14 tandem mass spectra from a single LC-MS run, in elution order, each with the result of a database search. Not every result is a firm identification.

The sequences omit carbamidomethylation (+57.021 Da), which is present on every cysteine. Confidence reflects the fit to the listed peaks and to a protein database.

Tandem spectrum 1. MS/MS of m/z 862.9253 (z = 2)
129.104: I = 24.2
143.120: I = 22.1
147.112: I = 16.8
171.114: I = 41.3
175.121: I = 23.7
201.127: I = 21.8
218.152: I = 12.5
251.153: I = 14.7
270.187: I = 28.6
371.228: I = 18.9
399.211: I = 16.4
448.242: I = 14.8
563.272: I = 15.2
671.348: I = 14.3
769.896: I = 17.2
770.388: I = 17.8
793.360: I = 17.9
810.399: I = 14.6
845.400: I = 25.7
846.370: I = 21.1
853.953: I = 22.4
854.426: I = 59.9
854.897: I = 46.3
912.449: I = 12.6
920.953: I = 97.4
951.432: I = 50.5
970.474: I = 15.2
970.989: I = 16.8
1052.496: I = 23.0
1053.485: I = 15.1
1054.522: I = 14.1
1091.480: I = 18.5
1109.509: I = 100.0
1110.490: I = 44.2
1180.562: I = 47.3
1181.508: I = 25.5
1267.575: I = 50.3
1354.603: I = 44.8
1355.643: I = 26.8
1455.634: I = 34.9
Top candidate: GIVTSSAGTGTTEDTEAK, 0.99
Mods: none
Peaks accounted for:
147.112 y1
218.152 y2
448.242 y4
563.272 y5
793.360 y7
951.432 y9
1109.509 y11
1267.575 y13
1354.603 y14
1455.634 y15
171.114 b2
371.228 b4
129.104 y1-H2O
1091.480 y11-H2O
143.120 a2

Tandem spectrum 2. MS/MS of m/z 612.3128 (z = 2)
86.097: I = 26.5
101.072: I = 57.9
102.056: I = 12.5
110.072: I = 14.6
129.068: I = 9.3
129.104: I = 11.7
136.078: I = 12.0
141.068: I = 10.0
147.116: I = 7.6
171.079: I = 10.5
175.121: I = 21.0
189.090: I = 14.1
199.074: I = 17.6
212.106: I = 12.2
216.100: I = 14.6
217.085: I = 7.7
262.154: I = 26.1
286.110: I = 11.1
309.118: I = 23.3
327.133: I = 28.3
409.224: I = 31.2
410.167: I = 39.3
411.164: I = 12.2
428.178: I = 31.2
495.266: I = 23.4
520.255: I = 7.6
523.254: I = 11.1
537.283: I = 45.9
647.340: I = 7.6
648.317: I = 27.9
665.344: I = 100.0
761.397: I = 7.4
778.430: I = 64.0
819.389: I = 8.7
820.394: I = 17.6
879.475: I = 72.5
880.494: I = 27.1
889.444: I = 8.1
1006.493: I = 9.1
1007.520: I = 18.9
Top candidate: ESQTLQQFSR, 0.99
Mods: none
Peaks accounted for:
175.121 y1
262.154 y2
409.224 y3
537.283 y4
665.344 y5
778.430 y6
879.475 y7
217.085 b2
520.255 y4-NH3
647.340 y5-H2O
648.317 y5-NH3
761.397 y6-NH3
495.266 y8-H2O²⁺
199.074 b2-H2O
327.133 b3-H2O
428.178 b4-H2O
102.056 a1
189.090 a2
216.100 internal SQ
86.097 imm. L/I
101.072 imm. Q

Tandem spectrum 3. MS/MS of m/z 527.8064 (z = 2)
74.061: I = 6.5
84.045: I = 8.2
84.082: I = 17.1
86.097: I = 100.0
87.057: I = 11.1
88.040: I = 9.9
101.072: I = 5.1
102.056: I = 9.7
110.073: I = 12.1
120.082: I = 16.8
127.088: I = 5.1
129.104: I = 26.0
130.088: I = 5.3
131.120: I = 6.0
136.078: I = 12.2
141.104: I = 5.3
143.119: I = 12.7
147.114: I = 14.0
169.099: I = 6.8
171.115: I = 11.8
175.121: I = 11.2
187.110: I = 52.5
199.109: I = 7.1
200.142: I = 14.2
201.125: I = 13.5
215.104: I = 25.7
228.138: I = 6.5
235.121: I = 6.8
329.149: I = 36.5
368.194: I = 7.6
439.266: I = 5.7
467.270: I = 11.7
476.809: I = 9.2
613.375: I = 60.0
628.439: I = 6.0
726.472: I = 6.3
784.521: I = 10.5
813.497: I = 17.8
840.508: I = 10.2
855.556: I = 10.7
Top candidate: DVNLPGVNVK, 0.70
Peaks accounted for:
147.114 y1
613.375 y6
840.508 y8
215.104 b2
329.149 b3
129.104 y1-H2O
130.088 y1-NH3
88.040 a1
187.110 a2
200.142 internal NL-CO
228.138 internal NL
368.194 internal PGVN
467.270 internal PGVNV
84.082 imm. K-NH3
86.097 imm. L/I
87.057 imm. N

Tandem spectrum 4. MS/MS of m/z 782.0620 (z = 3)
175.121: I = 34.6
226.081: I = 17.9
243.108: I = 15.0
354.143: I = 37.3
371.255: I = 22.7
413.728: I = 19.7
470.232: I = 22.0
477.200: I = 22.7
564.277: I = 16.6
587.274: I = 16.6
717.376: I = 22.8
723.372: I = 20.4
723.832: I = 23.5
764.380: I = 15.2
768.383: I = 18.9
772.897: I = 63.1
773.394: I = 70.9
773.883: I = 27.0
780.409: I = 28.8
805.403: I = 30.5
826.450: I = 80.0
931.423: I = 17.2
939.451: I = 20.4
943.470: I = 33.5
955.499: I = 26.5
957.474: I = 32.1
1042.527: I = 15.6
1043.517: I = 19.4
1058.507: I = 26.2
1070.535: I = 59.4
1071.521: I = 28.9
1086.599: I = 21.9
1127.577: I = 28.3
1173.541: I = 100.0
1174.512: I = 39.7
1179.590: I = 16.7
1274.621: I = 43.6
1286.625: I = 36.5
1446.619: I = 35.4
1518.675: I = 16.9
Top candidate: RPPGGGSNFSLGFDEPTEQPVR, 0.90
Mods: none
Peaks accounted for:
175.121 y1
826.450 y7
413.728 y7²⁺
955.499 y8
723.372 b8
957.474 b10
1070.535 b11
1127.577 b12
564.277 b12²⁺
1274.621 b13
1518.675 b15
931.423 y17-H2O²⁺
939.451 b10-H2O
470.232 b10-H2O²⁺

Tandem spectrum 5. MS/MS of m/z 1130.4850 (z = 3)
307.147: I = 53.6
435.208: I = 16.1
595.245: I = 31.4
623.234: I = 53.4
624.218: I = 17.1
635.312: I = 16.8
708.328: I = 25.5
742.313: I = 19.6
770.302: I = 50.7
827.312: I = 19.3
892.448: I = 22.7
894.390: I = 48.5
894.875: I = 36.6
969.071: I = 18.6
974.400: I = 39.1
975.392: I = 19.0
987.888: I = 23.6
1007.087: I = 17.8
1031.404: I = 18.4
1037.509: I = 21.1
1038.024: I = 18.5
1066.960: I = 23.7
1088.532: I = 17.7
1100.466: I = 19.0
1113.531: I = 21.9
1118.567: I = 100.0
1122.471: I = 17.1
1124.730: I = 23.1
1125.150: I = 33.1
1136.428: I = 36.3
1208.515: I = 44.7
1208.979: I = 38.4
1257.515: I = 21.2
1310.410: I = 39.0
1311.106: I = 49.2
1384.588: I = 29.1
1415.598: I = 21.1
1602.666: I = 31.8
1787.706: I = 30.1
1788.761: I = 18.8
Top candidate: CEVN[Ammonia-loss]HFGFGPEGCKPCDCHPEGSLSLQCK, 0.35
Peaks accounted for:
307.147 y2
435.208 y3
635.312 y5
892.448 y8
1118.567 y10
708.328 y12²⁺
894.390 y15²⁺
1066.960 y18²⁺
1208.515 y21²⁺
623.234 b5
770.302 b6
827.312 b7
974.400 b8
1031.404 b9
1257.515 b11
1602.666 b14
987.888 b17²⁺
1136.428 b19²⁺
1122.471 y19-H2O²⁺

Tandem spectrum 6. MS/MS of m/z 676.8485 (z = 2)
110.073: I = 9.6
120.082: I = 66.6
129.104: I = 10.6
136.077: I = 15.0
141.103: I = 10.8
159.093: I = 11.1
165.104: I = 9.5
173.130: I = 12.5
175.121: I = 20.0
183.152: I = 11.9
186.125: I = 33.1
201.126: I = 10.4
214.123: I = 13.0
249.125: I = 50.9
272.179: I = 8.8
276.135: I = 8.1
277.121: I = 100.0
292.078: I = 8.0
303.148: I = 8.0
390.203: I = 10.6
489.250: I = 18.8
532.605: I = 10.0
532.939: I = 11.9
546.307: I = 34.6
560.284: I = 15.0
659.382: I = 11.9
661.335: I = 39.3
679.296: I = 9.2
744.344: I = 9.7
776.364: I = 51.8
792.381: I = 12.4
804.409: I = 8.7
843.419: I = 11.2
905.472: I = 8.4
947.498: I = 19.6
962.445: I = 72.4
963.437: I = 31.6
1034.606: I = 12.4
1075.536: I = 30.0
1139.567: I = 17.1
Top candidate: NVSFLLSEDGSGK, 0.75
Peaks accounted for:
679.296 y7
792.381 y8
905.472 y9
1139.567 y11
186.125 a2
120.082 imm. F

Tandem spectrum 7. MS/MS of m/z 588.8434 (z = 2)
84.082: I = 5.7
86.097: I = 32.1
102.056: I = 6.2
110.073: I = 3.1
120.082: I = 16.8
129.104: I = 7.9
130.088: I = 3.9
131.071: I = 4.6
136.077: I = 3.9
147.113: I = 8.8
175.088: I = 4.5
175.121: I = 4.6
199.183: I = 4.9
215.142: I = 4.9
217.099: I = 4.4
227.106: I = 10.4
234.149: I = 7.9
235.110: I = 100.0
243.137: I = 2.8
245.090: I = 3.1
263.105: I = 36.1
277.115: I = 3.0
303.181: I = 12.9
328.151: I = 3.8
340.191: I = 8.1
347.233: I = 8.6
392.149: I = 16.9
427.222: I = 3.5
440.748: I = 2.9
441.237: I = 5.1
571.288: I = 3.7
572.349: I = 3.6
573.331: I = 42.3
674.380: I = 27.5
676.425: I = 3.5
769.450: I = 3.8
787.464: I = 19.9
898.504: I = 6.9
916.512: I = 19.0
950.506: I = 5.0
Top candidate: IEFINEKGVK, 0.25; else LLAAYEEVIR, 0.25
The fragments do not clearly separate these candidates.
Peaks accounted for, taking the likeliest candidate:
147.113 y1
674.380 y6
787.464 y7
243.137 b2
129.104 y1-H2O
130.088 y1-NH3
769.450 y7-H2O
916.512 y8-H2O
215.142 a2
84.082 imm. K-NH3
86.097 imm. L/I
102.056 imm. E
120.082 imm. F

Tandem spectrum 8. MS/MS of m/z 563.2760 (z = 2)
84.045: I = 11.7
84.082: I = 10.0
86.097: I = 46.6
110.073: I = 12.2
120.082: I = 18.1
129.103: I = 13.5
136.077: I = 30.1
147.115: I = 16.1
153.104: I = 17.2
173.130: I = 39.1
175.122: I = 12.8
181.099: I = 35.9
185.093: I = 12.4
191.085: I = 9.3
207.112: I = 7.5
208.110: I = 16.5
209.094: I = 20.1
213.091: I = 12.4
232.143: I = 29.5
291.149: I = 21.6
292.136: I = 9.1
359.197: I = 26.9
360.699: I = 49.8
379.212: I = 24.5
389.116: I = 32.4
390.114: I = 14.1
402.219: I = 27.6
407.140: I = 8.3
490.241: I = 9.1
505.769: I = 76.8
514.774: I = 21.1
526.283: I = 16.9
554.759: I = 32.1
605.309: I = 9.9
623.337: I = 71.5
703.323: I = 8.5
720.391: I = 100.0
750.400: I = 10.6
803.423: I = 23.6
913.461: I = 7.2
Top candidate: DPYFIMPDK, 0.85
Mods: none
Peaks accounted for:
147.115 y1
359.197 y3
490.241 y4
750.400 y6
913.461 y7
505.769 y8²⁺
213.091 b2
129.103 y1-H2O
185.093 a2
554.759 prec-NH3²⁺
84.082 imm. K-NH3
86.097 imm. L/I
120.082 imm. F
136.077 imm. Y

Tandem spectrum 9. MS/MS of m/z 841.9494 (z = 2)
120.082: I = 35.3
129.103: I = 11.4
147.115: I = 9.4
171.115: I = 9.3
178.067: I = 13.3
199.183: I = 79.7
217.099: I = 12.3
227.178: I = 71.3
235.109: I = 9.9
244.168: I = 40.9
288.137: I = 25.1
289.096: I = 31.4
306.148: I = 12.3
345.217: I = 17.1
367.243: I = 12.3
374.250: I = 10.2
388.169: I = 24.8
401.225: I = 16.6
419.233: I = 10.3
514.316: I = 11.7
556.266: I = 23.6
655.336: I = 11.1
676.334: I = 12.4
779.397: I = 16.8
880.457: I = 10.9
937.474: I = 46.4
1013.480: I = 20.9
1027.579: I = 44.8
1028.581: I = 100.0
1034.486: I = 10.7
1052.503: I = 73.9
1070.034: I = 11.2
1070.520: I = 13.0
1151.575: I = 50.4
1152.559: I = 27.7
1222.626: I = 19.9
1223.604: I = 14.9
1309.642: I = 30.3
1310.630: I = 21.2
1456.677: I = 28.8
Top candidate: not identified

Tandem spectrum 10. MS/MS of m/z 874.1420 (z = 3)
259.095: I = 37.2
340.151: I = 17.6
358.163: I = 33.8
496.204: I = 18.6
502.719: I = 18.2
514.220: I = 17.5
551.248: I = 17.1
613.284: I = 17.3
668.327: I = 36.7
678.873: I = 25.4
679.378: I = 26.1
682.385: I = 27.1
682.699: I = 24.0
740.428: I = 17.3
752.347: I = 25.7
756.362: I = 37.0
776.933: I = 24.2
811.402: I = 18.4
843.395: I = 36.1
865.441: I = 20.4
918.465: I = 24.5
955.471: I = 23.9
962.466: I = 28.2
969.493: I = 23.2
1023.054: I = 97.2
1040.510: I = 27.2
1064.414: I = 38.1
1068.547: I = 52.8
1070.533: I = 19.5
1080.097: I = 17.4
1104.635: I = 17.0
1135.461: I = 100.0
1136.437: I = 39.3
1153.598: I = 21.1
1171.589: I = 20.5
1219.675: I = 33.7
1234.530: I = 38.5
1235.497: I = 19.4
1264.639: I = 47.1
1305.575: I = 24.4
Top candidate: LDSGATHTTAIPVHDGYVLQQGIVK, 0.60
Peaks accounted for:
1104.635 y10
1219.675 y11
678.873 y12²⁺
776.933 y14²⁺
955.471 b10
1068.547 b11
1264.639 b13
918.465 b18²⁺
1080.097 y20-H2O²⁺
679.378 y12²⁺ isotope

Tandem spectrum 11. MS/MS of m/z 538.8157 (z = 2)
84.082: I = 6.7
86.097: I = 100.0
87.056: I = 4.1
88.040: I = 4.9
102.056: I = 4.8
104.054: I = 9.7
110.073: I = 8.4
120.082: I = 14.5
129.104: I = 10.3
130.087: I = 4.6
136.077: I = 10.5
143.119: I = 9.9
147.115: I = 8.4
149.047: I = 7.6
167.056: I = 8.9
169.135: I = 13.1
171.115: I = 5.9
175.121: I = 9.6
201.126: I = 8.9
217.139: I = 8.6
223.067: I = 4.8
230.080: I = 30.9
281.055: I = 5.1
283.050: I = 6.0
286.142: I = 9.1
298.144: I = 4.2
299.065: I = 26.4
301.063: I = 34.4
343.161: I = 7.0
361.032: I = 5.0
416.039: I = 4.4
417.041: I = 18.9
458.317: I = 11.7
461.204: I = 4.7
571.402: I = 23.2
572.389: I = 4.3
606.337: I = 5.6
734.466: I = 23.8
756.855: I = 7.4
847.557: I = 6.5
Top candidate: DNLYLAVLR, 0.99
Mods: none
Peaks accounted for:
175.121 y1
458.317 y4
571.402 y5
734.466 y6
847.557 y7
230.080 b2
343.161 b3
88.040 a1
143.119 internal AV-CO
171.115 internal AV
86.097 imm. L/I
87.056 imm. N
136.077 imm. Y

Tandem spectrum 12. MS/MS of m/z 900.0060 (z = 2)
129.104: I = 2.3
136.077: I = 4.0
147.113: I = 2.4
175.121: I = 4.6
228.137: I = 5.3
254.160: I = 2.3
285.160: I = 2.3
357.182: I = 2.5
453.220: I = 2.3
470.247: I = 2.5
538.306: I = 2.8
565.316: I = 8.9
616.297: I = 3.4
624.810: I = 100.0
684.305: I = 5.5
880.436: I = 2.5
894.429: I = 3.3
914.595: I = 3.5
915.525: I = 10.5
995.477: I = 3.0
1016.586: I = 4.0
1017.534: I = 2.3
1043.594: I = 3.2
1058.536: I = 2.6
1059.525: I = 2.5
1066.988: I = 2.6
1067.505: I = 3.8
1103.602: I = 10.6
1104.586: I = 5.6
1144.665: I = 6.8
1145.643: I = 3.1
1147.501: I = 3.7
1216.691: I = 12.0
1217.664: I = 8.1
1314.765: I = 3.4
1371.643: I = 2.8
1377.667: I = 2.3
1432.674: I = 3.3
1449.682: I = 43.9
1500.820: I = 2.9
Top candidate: IGQNGILSTPAVSCIIR, 0.90
Mods: only the fixed ones
Peaks accounted for:
175.121 y1
915.525 y8
1103.602 y10
1216.691 y11
1500.820 y14
470.247 b5
453.220 b5-NH3
565.316 b6-H2O

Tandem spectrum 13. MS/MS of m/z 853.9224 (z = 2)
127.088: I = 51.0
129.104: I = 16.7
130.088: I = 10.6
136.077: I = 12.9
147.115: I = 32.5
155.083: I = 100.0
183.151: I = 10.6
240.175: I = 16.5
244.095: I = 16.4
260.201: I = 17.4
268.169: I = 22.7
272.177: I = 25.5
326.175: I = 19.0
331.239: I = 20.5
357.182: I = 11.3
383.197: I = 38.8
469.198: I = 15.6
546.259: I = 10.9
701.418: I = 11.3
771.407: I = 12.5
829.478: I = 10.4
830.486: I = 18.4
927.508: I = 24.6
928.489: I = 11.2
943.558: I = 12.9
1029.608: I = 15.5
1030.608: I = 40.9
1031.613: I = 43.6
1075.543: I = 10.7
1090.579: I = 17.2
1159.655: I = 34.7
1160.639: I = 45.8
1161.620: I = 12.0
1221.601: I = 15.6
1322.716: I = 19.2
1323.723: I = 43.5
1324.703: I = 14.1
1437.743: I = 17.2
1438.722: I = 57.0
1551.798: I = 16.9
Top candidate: QDLEMYGVNYFSIK, 0.99
Mods: none
Peaks accounted for:
147.115 y1
260.201 y2
771.407 y6
927.508 y8
1090.579 y9
1221.601 y10
244.095 b2
357.182 b3
129.104 y1-H2O
130.088 y1-NH3
469.198 b4-NH3
136.077 imm. Y

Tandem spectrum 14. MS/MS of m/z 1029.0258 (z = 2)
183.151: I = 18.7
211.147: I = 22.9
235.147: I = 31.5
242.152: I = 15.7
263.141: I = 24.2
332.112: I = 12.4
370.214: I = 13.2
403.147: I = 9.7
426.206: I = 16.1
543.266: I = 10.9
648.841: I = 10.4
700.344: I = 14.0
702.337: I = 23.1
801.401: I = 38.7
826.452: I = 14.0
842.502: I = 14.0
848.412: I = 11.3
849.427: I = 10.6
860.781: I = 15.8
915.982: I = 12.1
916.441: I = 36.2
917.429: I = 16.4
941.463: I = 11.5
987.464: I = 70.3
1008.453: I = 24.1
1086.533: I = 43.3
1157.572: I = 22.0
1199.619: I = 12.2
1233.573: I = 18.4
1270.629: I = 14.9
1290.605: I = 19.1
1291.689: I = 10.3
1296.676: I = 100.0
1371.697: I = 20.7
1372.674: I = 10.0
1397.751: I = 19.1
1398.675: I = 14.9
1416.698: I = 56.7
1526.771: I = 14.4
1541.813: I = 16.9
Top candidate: SEDALGLTITDN[Deamidated]GAGYAFIK, 0.85
Mods: deamidation on N12
Peaks accounted for:
826.452 y8
941.463 y9
1157.572 y11
1270.629 y12
1371.697 y13
1541.813 y15
332.112 b3
403.147 b4
1398.675 b15-H2O

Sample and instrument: The analysed material came from Homo sapiens. Sample conditions: strain: HK-2; material: cells. Enzyme: trypsin. Instrument used: Q Exactive. Fragmentation used: HCD.